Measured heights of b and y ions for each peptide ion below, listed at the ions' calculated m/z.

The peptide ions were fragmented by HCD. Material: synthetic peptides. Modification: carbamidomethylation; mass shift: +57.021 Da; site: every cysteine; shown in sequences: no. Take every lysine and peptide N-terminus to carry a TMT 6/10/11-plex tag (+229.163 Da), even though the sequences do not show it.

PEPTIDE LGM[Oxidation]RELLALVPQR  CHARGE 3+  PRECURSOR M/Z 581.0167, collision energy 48
1038.631 ... 7 [y9]
909.588 ... 8 [y8]
796.504 ... 15 [y7]
683.420 ... 30 [y6]
621.876 ... 2 [b9++]
612.383 ... 19 [y5]
597.870 ... 6 [y10++]
565.334 ... 5 [b8++]
547.311 ... 2 [b3]
529.815 ... 4 [b7++]
499.299 ... 20 [y4]
473.273 ... 1 [b6++]
416.731 ... 2 [b5++]
400.276 ... 18 [b2]
400.230 ... 65 [y3]
352.210 ... 3 [b4++]
343.254 ... 22 [b1]
342.214 ... 1 [y6++]
303.178 ... 7 [y2]
200.619 ... 2 [y3++]
175.119 ... 100 [y1]

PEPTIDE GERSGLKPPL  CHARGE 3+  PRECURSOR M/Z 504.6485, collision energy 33
642.395 ... 17 [b8++]
593.869 ... 33 [b7++]
548.856 ... 8 [y8++]
326.207 ... 100 [y3]
286.671 ... 17 [b3++]
229.155 ... 33 [y2]

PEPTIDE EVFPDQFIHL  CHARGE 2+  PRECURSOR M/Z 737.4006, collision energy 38
1205.640 ... 11 [b8]
1092.556 ... 35 [b7]
945.488 ... 48 [b6]
869.452 ... 2 [y7]
817.429 ... 42 [b5]
702.402 ... 1 [b4]
671.853 ... 2 [b9++]
657.372 ... 1 [y5]
605.350 ... 89 [b3]
529.313 ... 2 [y4]
458.281 ... 35 [b2]
382.245 ... 7 [y3]
359.213 ... 19 [b1]
269.161 ... 100 [y2]

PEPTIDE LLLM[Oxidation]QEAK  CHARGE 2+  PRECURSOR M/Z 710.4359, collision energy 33
1077.618 ... 7 [y7]
1044.596 ... 2 [b7]
973.559 ... 5 [b6]
964.534 ... 6 [y6]
851.449 ... 7 [y5]
844.516 ... 2 [b5]
716.458 ... 6 [b4]
704.414 ... 22 [y4]
576.355 ... 19 [y3]
569.422 ... 49 [b3]
539.312 ... 1 [y7++]
456.338 ... 77 [b2]
447.313 ... 46 [y2]
426.228 ... 2 [y5++]
376.276 ... 36 [y1]
343.254 ... 100 [b1]

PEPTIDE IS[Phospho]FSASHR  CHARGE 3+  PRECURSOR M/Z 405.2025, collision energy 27
744.353 ... 2 [b4]
657.321 ... 2 [b3]
557.279 ... 27 [y5]
510.253 ... 3 [b2]
470.247 ... 71 [y4]
399.210 ... 100 [y3]
352.677 ... 2 [y6++]
343.254 ... 10 [b1]
312.178 ... 22 [y2]
279.143 ... 19 [y5++]
235.627 ... 25 [y4++]
200.109 ... 22 [y3++]
175.119 ... 20 [y1]
156.593 ... 6 [y2++]

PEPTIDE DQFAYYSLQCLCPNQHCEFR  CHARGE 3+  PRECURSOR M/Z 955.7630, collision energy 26
1520.619 ... 12 [y11]
1345.663 ... 14 [b9]
1247.504 ... 37 [y9]
1217.604 ... 17 [b8]
1104.520 ... 17 [b7]
1087.474 ... 100 [y8]
1017.488 ... 37 [b6]
990.421 ... 8 [y7]
924.901 ... 8 [y14++]
854.425 ... 55 [b5]
824.843 ... 12 [y12++]
760.813 ... 15 [y11++]
748.320 ... 24 [y5]
691.361 ... 33 [b4]
624.256 ... 33 [y9++]
620.324 ... 10 [b3]
611.261 ... 29 [y4]
544.241 ... 77 [y8++]
451.230 ... 11 [y3]
322.187 ... 25 [y2]
175.119 ... 16 [y1]

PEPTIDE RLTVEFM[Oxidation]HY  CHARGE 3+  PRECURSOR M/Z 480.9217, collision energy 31
1122.618 ... 5 [b7]
975.582 ... 12 [b6]
828.514 ... 11 [b5]
742.286 ... 2 [y5]
699.471 ... 1 [b4]
630.342 ... 7 [b8++]
613.244 ... 1 [y4]
561.813 ... 65 [b7++]
488.295 ... 100 [b6++]
414.761 ... 47 [b5++]
350.239 ... 2 [b4++]
319.140 ... 19 [y2]
300.705 ... 1 [b3++]
193.639 ... 2 [b1++]
182.081 ... 15 [y1]

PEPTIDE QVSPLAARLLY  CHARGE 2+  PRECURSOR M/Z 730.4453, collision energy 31
1102.662 ... 100 [y10]
1003.594 ... 95 [y9]
916.561 ... 69 [y8]
896.540 ... 20 [b7]
825.503 ... 28 [b6]
754.466 ... 42 [b5]
706.425 ... 16 [y6]
639.908 ... 93 [b10++]
583.366 ... 21 [b9++]
544.329 ... 44 [b3]
526.824 ... 46 [b8++]
457.297 ... 49 [b2]
358.229 ... 82 [b1]
182.081 ... 7 [y1]

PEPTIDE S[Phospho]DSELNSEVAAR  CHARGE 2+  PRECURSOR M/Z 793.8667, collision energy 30
1412.614 ... 7 [b11]
1341.577 ... 9 [b10]
1270.540 ... 11 [b9]
1190.565 ... 38 [y11]
1171.472 ... 17 [b8]
1075.538 ... 100 [y10]
988.506 ... 18 [y9]
955.397 ... 13 [b6]
859.463 ... 50 [y8]
841.354 ... 18 [b5]
746.379 ... 33 [y7]
728.270 ... 19 [b4]
632.336 ... 30 [y6]
599.228 ... 11 [b3]
545.304 ... 9 [y5]
512.195 ... 87 [b2]
416.262 ... 73 [y4]
397.169 ... 44 [b1]
317.193 ... 35 [y3]
246.156 ... 18 [y2]
175.119 ... 84 [y1]

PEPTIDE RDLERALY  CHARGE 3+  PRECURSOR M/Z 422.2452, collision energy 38
879.457 ... 16 [y7]
764.430 ... 38 [y6]
743.425 ... 12 [b4]
651.346 ... 25 [y5]
522.303 ... 22 [y4]
485.785 ... 9 [b6++]
450.267 ... 16 [b5++]
386.271 ... 6 [b1]
372.216 ... 53 [b4++]
307.695 ... 12 [b3++]
251.153 ... 94 [b2++]
193.639 ... 38 [b1++]
182.081 ... 100 [y1]